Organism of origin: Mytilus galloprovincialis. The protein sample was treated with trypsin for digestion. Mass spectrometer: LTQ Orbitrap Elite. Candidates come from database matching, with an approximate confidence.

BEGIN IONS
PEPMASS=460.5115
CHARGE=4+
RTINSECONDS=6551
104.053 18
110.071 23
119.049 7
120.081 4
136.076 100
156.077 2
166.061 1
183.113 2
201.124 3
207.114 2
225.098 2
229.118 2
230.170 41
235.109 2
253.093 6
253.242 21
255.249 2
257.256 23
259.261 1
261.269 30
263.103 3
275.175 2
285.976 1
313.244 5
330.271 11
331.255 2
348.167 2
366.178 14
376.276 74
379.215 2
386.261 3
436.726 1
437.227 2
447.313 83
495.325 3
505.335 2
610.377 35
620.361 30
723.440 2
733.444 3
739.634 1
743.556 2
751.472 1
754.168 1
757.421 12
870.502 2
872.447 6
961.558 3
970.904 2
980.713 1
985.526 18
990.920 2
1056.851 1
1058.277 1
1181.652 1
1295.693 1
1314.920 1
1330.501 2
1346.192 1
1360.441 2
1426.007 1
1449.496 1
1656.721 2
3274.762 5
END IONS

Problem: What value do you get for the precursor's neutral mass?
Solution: It is 1838.017 Da, since (m/z − 1.00728) × 4 gives that value.

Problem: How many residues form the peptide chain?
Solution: 11 residues long.

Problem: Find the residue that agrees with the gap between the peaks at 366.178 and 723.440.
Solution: Gap 357.262: lysine (K) with a TMT 6/10/11-plex tag, residue mass 357.258.

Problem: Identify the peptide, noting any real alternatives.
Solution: LDHK(tmt)FDLMYAK(tmt) - high, 99%

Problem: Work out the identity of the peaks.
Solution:
- 104.053: immonium M
- 110.071: immonium H
- 120.081: immonium F
- 136.076: immonium Y
- 201.124: a2
- 207.114: internal YA-28
- 225.098: internal DH-28
- 229.118: b2
- 230.170: cleaved tag
- 235.109: internal YA
- 253.093: internal DH
- 263.103: internal FD
- 348.167: b3-18
- 366.178: b3
- 376.276: y1
- 447.313: y2
- 495.325: internal HK(tmt)
- 505.335: internal K(tmt)F
- 610.377: y3
- 620.361: internal K(tmt)FD
- 723.440: b4
- 733.444: internal K(tmt)FDL
- 757.421: internal DHK(tmt)F
- 870.502: b5
- 985.526: b6